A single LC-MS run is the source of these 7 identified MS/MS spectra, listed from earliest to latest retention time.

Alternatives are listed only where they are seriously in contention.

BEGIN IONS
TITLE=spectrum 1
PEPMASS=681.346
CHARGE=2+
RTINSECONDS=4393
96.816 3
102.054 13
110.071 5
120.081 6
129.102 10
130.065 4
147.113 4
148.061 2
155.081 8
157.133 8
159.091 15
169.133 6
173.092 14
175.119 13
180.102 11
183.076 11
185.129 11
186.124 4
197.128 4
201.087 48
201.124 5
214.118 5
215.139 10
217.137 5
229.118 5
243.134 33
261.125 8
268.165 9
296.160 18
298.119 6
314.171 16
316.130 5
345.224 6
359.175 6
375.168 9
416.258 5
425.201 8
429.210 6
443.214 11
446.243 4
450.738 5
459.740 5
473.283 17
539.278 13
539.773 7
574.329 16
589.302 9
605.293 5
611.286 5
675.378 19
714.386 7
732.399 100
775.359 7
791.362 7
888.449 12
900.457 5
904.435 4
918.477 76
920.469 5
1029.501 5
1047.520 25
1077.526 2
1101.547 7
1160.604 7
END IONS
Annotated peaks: y1+ 175.119, y3+ 345.224, y4+ 416.258, y5+ 473.283, y6+ 574.329, y7+ 675.378, y8+ 732.399, y9+ 918.477, y9++ 459.740, y10+ 1047.520, y11+ 1160.604, b2+ 201.087, b3+ 314.171, b4+ 443.214, y8-H2O+ 714.386, y9-H2O++ 450.738, y10-H2O+ 1029.501, b2-H2O+ 183.076, b3-H2O+ 296.160, b4-H2O+ 425.201, b5-H2O+ 611.286, a1+ 102.054, a2+ 173.092, int. AL-CO 157.133, int. AL 185.129, int. LE-CO 215.139, int. LE 243.134, int. EW-H2O 298.119, int. EW 316.130, int. LEW 429.210, Imm-W 159.091
Best match: EALEWGTTGAGLR via the M+1 peak
How sure: 0.90
Calculated monoisotopic mass: 1359.6783 Da

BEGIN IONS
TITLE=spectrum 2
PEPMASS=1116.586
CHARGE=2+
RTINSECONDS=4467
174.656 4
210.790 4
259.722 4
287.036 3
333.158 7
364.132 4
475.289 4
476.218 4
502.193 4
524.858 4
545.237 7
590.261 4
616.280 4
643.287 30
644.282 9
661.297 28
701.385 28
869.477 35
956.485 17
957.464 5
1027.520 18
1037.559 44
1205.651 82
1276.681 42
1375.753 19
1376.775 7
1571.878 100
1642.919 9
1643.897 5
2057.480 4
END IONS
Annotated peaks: y4+ 475.289, y6+ 701.385, y8+ 869.477, y10+ 1037.559, y12+ 1205.651, y13+ 1276.681, y14+ 1375.753, y16+ 1571.878, y17+ 1642.919, b3+ 333.158, b6+ 590.261, b7+ 661.297, b10+ 956.485, b11+ 1027.520, b5-NH3+ 502.193, b7-H2O+ 643.287
Best match: FGQGEAAPVVAPAPAPAPEVQTK
How sure: 0.90
Calculated monoisotopic mass: 2231.1586 Da; Species: Escherichia coli

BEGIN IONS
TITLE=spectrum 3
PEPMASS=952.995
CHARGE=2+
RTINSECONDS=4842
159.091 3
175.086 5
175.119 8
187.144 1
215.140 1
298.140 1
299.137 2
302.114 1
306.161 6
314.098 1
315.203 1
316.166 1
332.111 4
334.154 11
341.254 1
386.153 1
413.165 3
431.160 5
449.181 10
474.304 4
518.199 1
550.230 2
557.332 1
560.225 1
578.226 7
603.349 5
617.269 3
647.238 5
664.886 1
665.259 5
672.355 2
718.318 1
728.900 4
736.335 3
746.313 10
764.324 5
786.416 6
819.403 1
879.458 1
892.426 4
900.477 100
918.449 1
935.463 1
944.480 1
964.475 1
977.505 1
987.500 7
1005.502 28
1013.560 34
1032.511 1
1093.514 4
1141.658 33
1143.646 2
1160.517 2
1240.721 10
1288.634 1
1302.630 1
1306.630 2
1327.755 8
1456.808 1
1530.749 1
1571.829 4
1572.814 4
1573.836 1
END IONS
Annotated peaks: y1+ 175.119, y4+ 474.304, y5+ 603.349, y8+ 900.477, y9+ 1013.560, y10+ 1141.658, y11+ 1240.721, y12+ 1327.755, y13+ 1456.808, y13++ 728.900, y14+ 1571.829, y14++ 786.416, y15++ 879.458, b2+ 334.154, b3+ 449.181, b4+ 578.226, b5+ 665.259, b6+ 764.324, b7+ 892.426, b8+ 1005.502, b11+ 1302.630, b13+ 1530.749, b5-H2O+ 647.238, b6-H2O+ 746.313, b8-H2O+ 987.500, a2+ 306.161, a4+ 550.230, a8+ 977.505, precursor-NH3++ 944.480, int. PAE 298.140, int. WD 302.114, int. DES-H2O 314.098, int. SVK 315.203, int. DES 332.111, int. VKI 341.254, Imm-W 159.091
Best match: FWDESVKIPAEEVTVR
How sure: 0.99
Calculated monoisotopic mass: 1903.9680 Da; Species: Escherichia coli

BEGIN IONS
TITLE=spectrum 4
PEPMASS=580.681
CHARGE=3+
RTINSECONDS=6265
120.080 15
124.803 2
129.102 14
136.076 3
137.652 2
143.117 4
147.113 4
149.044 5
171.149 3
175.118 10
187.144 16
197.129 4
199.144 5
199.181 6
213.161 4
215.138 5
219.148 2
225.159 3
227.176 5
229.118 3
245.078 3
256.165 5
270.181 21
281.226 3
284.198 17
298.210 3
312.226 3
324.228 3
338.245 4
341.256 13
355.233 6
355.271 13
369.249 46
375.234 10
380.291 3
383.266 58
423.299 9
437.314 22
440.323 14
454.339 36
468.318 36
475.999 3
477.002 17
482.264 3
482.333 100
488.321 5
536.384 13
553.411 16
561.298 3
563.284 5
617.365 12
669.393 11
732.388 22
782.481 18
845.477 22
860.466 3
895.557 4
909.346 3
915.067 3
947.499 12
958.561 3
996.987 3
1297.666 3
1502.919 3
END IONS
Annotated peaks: y1+ 175.118, y3+ 375.234, y4+ 488.321, y5+ 617.365, y6+ 732.388, y7+ 845.477, y8+ 958.561, b6+ 669.393, b7+ 782.481, b8+ 895.557
Best match: KELLGQLLLDEIVTR
How sure: 0.99
Calculated monoisotopic mass: 1739.0193 Da; Species: Escherichia coli

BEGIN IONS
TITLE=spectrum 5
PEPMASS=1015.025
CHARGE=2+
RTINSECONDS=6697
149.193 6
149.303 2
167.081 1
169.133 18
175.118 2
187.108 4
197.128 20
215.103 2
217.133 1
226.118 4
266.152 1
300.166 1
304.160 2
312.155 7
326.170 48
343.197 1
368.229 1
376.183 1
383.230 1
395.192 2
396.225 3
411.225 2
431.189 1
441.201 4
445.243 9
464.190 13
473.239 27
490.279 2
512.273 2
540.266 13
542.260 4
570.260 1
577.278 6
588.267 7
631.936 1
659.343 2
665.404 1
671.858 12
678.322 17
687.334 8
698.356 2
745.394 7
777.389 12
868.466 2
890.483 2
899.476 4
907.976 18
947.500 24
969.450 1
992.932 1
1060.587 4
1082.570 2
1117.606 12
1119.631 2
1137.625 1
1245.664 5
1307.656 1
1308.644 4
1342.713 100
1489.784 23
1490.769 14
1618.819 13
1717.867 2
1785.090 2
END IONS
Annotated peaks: y1+ 175.118, y2+ 304.160, y3+ 464.190, y4+ 577.278, y5+ 678.322, y6+ 777.389, y7+ 890.483, y8+ 947.500, y9+ 1060.587, y10+ 1117.606, y11+ 1245.664, y12+ 1342.713, y12++ 671.858, y13+ 1489.784, y13++ 745.394, y14+ 1618.819, y15+ 1717.867, y16++ 907.976, b2+ 215.103, b3+ 312.155, b4+ 411.225, b5+ 540.266, b6+ 687.334, b9+ 969.450, b10+ 1082.570, y16-NH3++ 899.476, a2+ 187.108, a4+ 383.230, a5+ 512.273, a6+ 659.343, int. VP-CO 169.133, int. VP 197.128, int. PQ 226.118, int. PVE 326.170, int. PQGL 396.225, int. PVEF 473.239
Best match: DVPVEFPQGLGLVTIC[+57.0215]ER
How sure: 0.99
Calculated monoisotopic mass: 2028.0350 Da; Species: Escherichia coli

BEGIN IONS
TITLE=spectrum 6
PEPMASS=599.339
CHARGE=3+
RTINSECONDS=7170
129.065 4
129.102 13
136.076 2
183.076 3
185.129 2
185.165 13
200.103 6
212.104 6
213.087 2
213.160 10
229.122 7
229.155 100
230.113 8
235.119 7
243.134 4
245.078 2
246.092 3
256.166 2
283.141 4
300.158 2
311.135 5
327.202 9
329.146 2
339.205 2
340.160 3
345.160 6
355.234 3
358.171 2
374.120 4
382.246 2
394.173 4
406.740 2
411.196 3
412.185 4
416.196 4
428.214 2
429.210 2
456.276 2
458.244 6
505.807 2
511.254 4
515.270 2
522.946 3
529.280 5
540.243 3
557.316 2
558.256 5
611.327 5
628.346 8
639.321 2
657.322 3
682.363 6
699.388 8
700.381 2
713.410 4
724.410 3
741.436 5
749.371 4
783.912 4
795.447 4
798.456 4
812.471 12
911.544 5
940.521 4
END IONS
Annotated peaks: y2+ 229.155, b2+ 213.160, b3+ 327.202, b4+ 458.244, b5+ 557.316, b6+ 628.346, b7+ 741.436, b8+ 812.471, b9+ 911.544, y3-H2O+ 339.205, b6-NH3+ 611.327, b7-NH3+ 724.410, b8-NH3+ 795.447, a2+ 185.165, int. AL 185.129, int. AQ 200.103, int. QT-H2O 212.104, int. QT 230.113, int. NM 246.092, int. ALA 256.166, int. VEA 300.158, int. EAQ-H2O 311.135, int. EAQ 329.146, int. QTQ-H2O 340.160, int. VNM 345.160, int. VALA 355.234, int. QTQ 358.171, int. NMVA 416.196, int. VEAQ 428.214, int. AQTQ 429.210
Best match: IVNMVALAVVEAQTQPL
How sure: 0.99
Calculated monoisotopic mass: 1794.9914 Da; Species: Escherichia coli

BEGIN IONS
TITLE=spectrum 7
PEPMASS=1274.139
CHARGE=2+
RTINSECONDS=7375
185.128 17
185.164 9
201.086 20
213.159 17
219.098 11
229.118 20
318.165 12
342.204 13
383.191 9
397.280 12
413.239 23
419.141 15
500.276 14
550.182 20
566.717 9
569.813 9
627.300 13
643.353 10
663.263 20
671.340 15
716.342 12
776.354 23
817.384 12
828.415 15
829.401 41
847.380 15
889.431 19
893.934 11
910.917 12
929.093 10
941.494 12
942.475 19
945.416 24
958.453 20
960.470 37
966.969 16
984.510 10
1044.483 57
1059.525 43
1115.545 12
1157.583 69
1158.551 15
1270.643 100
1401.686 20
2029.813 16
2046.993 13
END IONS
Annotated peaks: y2+ 219.098, y3+ 318.165, b8+ 945.416, b9+ 1044.483, b10+ 1157.583, b11+ 1270.643, b12+ 1401.686, b17++ 966.969, b20++ 1115.545, y2-H2O+ 201.086, y4-H2O+ 413.239, b17-NH3++ 958.453, int. LA 185.128, int. VL-CO 185.164, int. VL 213.159, int. ID 229.118, int. EVL 342.204, int. LAIV 397.280, int. SESD 419.141
Best match: SEKIDNEEVLIMSESDILAIVEA
How sure: 0.90
Calculated monoisotopic mass: 2546.2673 Da; Species: Escherichia coli

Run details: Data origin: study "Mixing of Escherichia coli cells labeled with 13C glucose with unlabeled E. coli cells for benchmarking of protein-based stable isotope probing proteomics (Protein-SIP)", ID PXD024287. The sample originates from Escherichia coli. Benchmark for protein-based stable isotope probing (Protein-SIP) algorithms. Escherichia coli was grown to near-complete labeling on M9 glucose in which 1% or 10% of the glucose was single-carbon (13C2) or fully labeled (13C1-6) 13C glucose, in triplicate cultures. Labeled cells were then mixed with unlabeled cells at fixed ratios (50% to 99% unlabeled) to test quantification of partial labeling. The sample: strain: K-12; material: cell pellet; medium: M9 minimal medium with glucose. Protease: trypsin. Instrument = Q Exactive Plus; fragmentation = HCD.